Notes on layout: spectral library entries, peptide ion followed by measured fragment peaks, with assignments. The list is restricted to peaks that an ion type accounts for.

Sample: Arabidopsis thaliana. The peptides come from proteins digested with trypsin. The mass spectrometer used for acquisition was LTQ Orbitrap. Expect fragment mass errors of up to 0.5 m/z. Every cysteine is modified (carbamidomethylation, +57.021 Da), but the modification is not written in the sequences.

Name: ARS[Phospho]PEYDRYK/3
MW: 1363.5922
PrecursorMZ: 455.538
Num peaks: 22
228.12 22 b2
297.18 106 b3-98
343.78 20 b6-98^2
372.90 212 y5^2
378.25 30 b3-17
379.38 11 b3-17 M+1
395.11 163 b3
423.11 999 p-98^3
466.35 22 y3
476.93 38 y7-18^2
485.96 580 y7^2
523.31 20 b5-98
563.39 34 y4-18
564.40 14 y4-18 M+1
569.58 50 y8^2
609.79 55 b9^2
621.34 105 b5
622.32 19 b5 M+1
726.45 24 y5-18
744.49 54 y5
745.44 23 y5 M+1
899.43 30 b7
Certainty: confident

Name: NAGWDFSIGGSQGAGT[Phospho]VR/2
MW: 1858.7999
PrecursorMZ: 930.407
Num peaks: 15
414.38 73 y4-98
542.29 29 y6-98
670.45 26 y7-98
855.36 92 y8
871.44 83 y10-98
874.36 55 b8-17
881.60 999 p-98^2
894.43 38 y9-18
969.35 260 y10
970.53 98 y10 M+1
1169.61 143 y12
1405.62 37 b15
1431.60 60 y14
1685.66 34 b17
1686.50 42 b17 M+1
Certainty: confident

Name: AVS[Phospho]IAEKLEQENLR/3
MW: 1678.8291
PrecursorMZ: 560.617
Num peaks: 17
240.18 23 b3-98
330.28 22 y5^2
424.18 46 b5-98
471.44 144 y12-98^3
511.42 36 b9^2
522.11 49 b5
528.25 999 p-98^3
531.23 34 y4
580.13 195 y9^2
615.57 564 y10^2
659.35 62 y5
660.41 20 y5 M+1
672.21 124 y11^2
706.40 252 y12-98^2
755.43 539 y12^2
788.42 33 y6
892.47 30 b8
Certainty: confident

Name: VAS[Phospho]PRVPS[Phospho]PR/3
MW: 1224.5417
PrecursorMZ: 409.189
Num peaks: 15
272.20 338 y2
309.99 95 a3 or y5-17^2
319.93 102 y8-98^3 or b3-18
338.13 79 b3
376.74 999 p-98^3
395.97 84 y7-98^2 or y6^2
428.89 358 b8-98^2
444.70 294 y7^2
479.24 112 y8-98^2
514.74 285 y9-98^2
528.41 372 y8^2
563.78 190 y9^2
591.14 25 b5
635.20 28 y5
690.41 28 b6
Certainty: confident

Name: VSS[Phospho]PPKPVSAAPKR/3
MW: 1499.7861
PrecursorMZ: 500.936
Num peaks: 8
256.22 25 b3-98
354.09 54 b3
383.36 665 y11^3 or y3-17
400.38 52 y3
468.40 876 p-98^3
574.60 999 y11^2
608.96 26 y12-98^2
701.61 27 y13^2
Certainty: confident

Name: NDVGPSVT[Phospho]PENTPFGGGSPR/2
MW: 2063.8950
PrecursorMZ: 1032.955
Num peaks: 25
416.23 35 y4
651.33 130 b7-18
652.20 33 b7-18 M+1
669.51 58 b7
752.38 144 b8-98
753.44 64 b8-98 M+1
774.48 280 y8
820.03 91 y17-98^2
840.69 382 y16^2
869.23 546 y17^2
875.59 157 y9
876.59 77 y9 M+1
918.64 184 y18^2
927.05 36 y19-98^2
984.25 999 p-98^2
989.42 189 y10
1215.63 499 y12
1216.57 169 y12 M+1
1273.66 59 b12-18
1298.72 146 y13-98
1299.90 57 y13-98 M+1
1396.65 209 y13
1397.56 189 y13 M+1
1518.75 40 b14-17
1706.61 59 b17
Certainty: confident